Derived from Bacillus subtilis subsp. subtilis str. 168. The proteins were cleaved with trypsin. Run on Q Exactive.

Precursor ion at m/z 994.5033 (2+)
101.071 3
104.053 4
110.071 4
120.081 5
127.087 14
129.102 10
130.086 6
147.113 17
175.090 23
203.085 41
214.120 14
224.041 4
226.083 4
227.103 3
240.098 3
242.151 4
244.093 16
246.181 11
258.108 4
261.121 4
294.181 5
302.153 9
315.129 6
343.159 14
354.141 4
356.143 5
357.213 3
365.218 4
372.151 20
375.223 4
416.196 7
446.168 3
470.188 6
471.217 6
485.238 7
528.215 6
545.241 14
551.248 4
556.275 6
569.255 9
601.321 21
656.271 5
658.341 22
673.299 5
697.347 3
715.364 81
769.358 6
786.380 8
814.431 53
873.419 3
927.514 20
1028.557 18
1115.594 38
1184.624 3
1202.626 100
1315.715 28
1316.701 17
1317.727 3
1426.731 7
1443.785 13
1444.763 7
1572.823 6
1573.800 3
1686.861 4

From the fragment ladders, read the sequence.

Precursor (2+) at m/z 994.5033: neutral mass 1986.992 Da.

Beginning at water plus a proton (19.018), read the y ions from the C-terminus:
y1 147.113: +128.095 = K
y2 246.181: +99.068 = V
y3 375.223: +129.042 = E
y5 601.321: +226.098 = tentatively E + P, order unknown
y6 658.341: +57.020 = G
y7 715.364: +57.023 = G
y8 814.431: +99.067 = V
y9 927.514: +113.083 = L/I
y10 1028.557: +101.043 = T
y11 1115.594: +87.037 = S
y12 1202.626: +87.032 = S
y13 1315.715: +113.089 = L/I
y14 1443.785: +128.070 = Q
y15 1572.823: +129.038 = E
y16 1686.861: +114.038 = N
Mass difference, last y ion to MH+: 301.14 = unidentified residues

b ions, from the N-terminus, starting at a proton (1.007):
b2 203.085: +202.078 = tentatively A + M, or C + V, or D + S, or T + T, order unknown
b3 302.153: +99.068 = V
b4 416.196: +114.043 = N
b5 545.241: +129.045 = E
b6 673.299: +128.058 = Q
b7 786.380: +113.081 = L/I
b8 873.419: +87.039 = S

Reading, N- to C-terminus: {202.078}VNEQLSSTLVGG{226.098}EVK (unresolved stretches are given as masses). L is written for L/I.

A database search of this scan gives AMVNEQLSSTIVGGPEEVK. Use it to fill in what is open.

202.078 Da is AM, whose residues add up to 202.078.
226.098 Da is PE, whose residues add up to 226.095.
Whole peptide: calculated 1986.993 Da, measured 1986.992.

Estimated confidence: very high, 99%
Fragment matches:
147.113,y1
246.181,y2
375.223,y3
601.321,y5
658.341,y6
715.364,y7
814.431,y8
927.514,y9
1028.557,y10
1115.594,y11
1202.626,y12
1315.715,y13
1443.785,y14
1572.823,y15
1686.861,y16
203.085,b2
302.153,b3
416.196,b4
545.241,b5
673.299,b6
786.380,b7
873.419,b8
129.102,y1-H2O
130.086,y1-NH3
357.213,y3-H2O
697.347,y7-H2O
1184.624,y12-H2O
1426.731,y14-NH3
528.215,b5-NH3
656.271,b6-NH3
769.358,b7-NH3
175.090,a2
214.120,int. VN
226.083,int. NE-H2O
227.103,int. PE
240.098,int. EQ-H2O
242.151,int. QL
244.093,int. NE
258.108,int. EQ
343.159,int. VNE
354.141,int. NEQ-H2O
356.143,int. PEE
372.151,int. NEQ
471.217,int. VNEQ
485.238,int. NEQL
101.071,Imm-Q
104.053,Imm-M